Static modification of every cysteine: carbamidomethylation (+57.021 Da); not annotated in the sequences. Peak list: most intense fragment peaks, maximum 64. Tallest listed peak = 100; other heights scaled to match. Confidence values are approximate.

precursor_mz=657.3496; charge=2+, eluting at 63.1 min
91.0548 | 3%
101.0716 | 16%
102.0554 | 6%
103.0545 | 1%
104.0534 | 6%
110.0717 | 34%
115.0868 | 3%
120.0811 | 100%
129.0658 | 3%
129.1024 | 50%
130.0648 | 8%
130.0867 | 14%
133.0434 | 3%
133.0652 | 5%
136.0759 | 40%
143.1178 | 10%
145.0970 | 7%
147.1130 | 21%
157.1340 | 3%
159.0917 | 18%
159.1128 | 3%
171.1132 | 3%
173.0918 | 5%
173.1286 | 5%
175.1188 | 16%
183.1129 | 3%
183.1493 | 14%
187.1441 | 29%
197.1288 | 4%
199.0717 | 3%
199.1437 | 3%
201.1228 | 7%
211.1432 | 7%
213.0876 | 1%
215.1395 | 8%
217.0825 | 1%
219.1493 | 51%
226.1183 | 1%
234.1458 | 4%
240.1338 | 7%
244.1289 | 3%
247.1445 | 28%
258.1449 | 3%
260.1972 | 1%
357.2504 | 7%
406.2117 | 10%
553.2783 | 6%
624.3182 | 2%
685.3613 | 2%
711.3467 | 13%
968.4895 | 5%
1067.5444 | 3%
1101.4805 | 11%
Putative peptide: VFVGTVSAFCVK
ID confidence: 0.99
Not ruled out: none
Modifications: only the fixed ones
Molecular formula: C61H96N14O16S
Calculated monoisotopic mass: 1312.6849 Da
Precursor error: -0.2 ppm
Matched intensity: 53%
Cleavages seen: 7 of 11
Order not shown by the fragments: V1-F2, G4-V6, C10-V11
Assigned peaks: imm F = 120.08, y1-H2O = 129.10, y1-NH3 = 130.09, imm C(cam) = 133.04, y1 = 147.11, internal TV-CO = 173.13, internal TV-H2O = 183.11, internal TV = 201.12, a2 = 219.15, internal VGT-H2O = 240.13, b2 = 247.14, internal VGT = 258.14, y3 = 406.21, y4 = 553.28, y5 = 624.32, y6 = 711.35, y9 = 968.49, y10 = 1067.54

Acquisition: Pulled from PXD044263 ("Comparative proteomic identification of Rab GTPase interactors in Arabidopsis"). The sample comes from Arabidopsis thaliana. Sample details: strain: Col-0; material: roots; treatment: naphthyl acetic acid; dose: 5 µM; time: 3 days after treatment (17 days growth); medium: 0.3x Murashige and Skoog, 1% sucrose, liquid; extract: anti-GFP co-immunoprecipitation of crosslinked microsomes. Digestion: trypsin. Instrument of acquisition: Q Exactive.